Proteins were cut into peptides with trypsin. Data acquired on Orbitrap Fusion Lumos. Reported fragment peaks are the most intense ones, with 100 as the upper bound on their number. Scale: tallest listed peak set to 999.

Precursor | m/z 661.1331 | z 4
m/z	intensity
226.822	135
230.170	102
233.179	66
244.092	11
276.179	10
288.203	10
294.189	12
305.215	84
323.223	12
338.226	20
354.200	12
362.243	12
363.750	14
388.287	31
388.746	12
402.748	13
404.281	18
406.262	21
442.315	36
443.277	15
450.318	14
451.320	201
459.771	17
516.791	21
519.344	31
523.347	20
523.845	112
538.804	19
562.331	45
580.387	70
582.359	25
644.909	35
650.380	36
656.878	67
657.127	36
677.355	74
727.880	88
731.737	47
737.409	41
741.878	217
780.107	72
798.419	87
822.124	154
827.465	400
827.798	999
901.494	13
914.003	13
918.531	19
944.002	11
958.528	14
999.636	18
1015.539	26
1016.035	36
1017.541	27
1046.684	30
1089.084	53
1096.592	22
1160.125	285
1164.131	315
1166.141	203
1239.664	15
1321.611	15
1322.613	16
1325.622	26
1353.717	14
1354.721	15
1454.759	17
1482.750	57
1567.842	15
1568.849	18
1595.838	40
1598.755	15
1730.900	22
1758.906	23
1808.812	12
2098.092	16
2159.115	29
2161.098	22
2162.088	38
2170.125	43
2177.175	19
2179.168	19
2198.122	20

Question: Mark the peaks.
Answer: 451.320 y1 +K[+304.2071]; 442.315 y2^2 +K[+304.2071]; 1046.684 y3 +Y; 523.845 y3^2; 580.387 y4^2 +I; 644.909 y5^2 +E; 406.262 b1 +[+304.2071]-T; 519.344 b2 +L; 338.226 b3^2 +R; 402.748 b4^2 +E; 918.531 b5 +N; 459.771 b5^2; 538.804 b7^2 +GT; 1239.664 b8 +Y; 1353.717 b9 +N; 677.355 b9^2; 1482.750 b10 +E; 741.878 b10^2; 1595.838 b11 +I; 798.419 b11^2; 1758.906 b12 +Y; 958.528 b6-NH3; 1454.759 a10; 1567.842 a11; 1730.900 a12; 656.878 p-NH3^4; 305.215 tag ion; 657.127 p-NH3^4+i; 1354.721 b9+i; 1568.849 a11+i

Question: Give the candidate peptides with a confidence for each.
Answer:
* [+304.2071]-TLRENGTYNEIYK[+304.2071]K[+304.2071] - 99%

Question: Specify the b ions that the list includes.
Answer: b1, b2, b3, b4, b5, b7, b8, b9, b10, b11 and b12.

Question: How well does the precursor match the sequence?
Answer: The calculated value is m/z 661.1337, and the resulting error is -0.9 ppm.

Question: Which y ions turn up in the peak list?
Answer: y1, y2, y3, y4 and y5.